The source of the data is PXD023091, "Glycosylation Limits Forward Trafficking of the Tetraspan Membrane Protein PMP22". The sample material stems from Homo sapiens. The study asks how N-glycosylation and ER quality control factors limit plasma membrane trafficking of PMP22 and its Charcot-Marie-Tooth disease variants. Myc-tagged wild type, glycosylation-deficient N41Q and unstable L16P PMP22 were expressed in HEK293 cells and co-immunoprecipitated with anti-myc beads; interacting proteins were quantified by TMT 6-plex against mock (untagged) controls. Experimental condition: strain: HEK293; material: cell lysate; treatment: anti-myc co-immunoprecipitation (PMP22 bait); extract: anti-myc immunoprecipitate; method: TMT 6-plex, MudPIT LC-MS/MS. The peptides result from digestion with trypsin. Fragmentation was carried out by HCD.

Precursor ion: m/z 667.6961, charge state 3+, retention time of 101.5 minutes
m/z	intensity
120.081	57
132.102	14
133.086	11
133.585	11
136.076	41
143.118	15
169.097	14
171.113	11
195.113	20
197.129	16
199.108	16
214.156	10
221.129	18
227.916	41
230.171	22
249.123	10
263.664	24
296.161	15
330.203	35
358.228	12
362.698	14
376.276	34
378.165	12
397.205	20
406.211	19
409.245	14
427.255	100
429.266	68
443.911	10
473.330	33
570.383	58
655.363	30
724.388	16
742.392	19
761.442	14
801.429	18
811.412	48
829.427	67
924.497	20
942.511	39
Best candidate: [+229.1629]-GAAPESSLITFEAAPPTL
Posterior probability: 99%
Formula: C88[13C]4H146N19[15N]O29 | Theoretical neutral mass: 2000.0669 Da | Error: -0.2 ppm | Protein: Transmembrane protein 115 (TMEM115, Q12893) | Protein positions: 334-351 | Precursor neutral mass: 2000.066 Da | Residues whose order the peaks leave open: G1-A2, P4-E5, I9-A14, P16-T17
Marked peaks: 120.08 = imm(F), 132.10 = y1, 169.10 = internal AP, 171.11 = internal PT-CO, 195.11 = internal PP, 199.11 = internal PT, 221.13 = internal TF-CO, 230.17 = tag ion, 249.12 = internal TF, 296.16 = internal PPT, 330.20 = y3, 358.23 = b2, 378.17 = internal TFE, 409.25 = y4-H2O, 427.26 = y4, 429.27 = b3, 655.36 = b5, 724.39 = b6-H2O, 742.39 = b6, 801.43 = a7, 811.41 = b7-H2O, 829.43 = b7, 924.50 = b8-H2O, 942.51 = b8